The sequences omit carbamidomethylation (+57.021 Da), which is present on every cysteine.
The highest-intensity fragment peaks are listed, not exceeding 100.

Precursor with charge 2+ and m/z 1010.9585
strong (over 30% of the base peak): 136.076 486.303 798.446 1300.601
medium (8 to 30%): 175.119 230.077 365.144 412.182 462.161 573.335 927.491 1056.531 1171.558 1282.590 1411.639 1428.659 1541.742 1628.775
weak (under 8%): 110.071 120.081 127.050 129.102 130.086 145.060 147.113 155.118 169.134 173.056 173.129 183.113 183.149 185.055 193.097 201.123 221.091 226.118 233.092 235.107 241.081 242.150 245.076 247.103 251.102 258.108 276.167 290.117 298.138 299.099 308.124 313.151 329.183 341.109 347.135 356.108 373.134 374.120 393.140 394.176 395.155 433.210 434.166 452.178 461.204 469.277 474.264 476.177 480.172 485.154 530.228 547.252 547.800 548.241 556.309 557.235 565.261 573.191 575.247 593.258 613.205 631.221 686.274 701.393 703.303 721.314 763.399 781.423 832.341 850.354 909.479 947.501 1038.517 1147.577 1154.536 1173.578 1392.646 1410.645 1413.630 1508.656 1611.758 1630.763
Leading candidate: N[Deamidated]GGYSLQEDEEPQSPITR (prob. 0.99)
Mods: deamidation on N1 | Molecular formula: C84H129N23O35 | Calculated mass: 2019.9021 Da | Share of listed intensity explained: 82% | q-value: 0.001 | Residues the ladder does not order: N1-G2, P15-I16
Marked peaks: y1 = 175.119; y2 = 276.167; y4 = 486.303; y5 = 573.335; y6 = 701.393; y7 = 798.446; y8 = 927.491; y9 = 1056.531; y10 = 1171.558; y11 = 1300.601; y12 = 1428.659; y13 = 1541.742; y14 = 1628.775; b2 = 173.056; b3 = 230.077; b4 = 393.140; b5 = 480.172; b6 = 593.258; b7 = 721.314; b8 = 850.354; y4-NH3 = 469.277; y5-NH3 = 556.309; y7-NH3 = 781.423; y8-H2O = 909.479; y9-H2O = 1038.517; y10-NH3 = 1154.536; y11-H2O = 1282.590; y12-H2O = 1410.645; y12-NH3 = 1411.639; y14-NH3 = 1611.758; b5-H2O = 462.161; b6-H2O = 575.247; b7-H2O = 703.303; b8-H2O = 832.341; a2 = 145.060; a4 = 365.144; a5 = 452.178; a6 = 565.261; internal SL-CO = 173.129; internal SL-H2O = 183.113; internal GY-CO = 193.097; internal SL = 201.123; internal GY = 221.091; internal PQ = 226.118; internal YS-H2O = 233.092; internal LQ = 242.150; internal ED = 245.076; internal YS = 251.102; internal QE = 258.108; internal GYS = 308.124; internal PQS = 313.151; internal SLQ = 329.183; internal EDE-H2O = 356.108; internal QED = 373.134; internal EDE = 374.120; imm Y = 136.076

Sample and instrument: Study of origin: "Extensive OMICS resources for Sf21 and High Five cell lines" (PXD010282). Organisms in this study: Spodoptera frugiperda and Trichoplusia ni. Sample details: strain: Sf21; material: cells; extract: tryptic peptides, high pH reversed-phase prefractionated; method: MaxQuant Andromeda peak list, HCD FTMS. Peptides were produced with trypsin as the protease. Charge deconvolution was applied to those fragments whose charge was readable.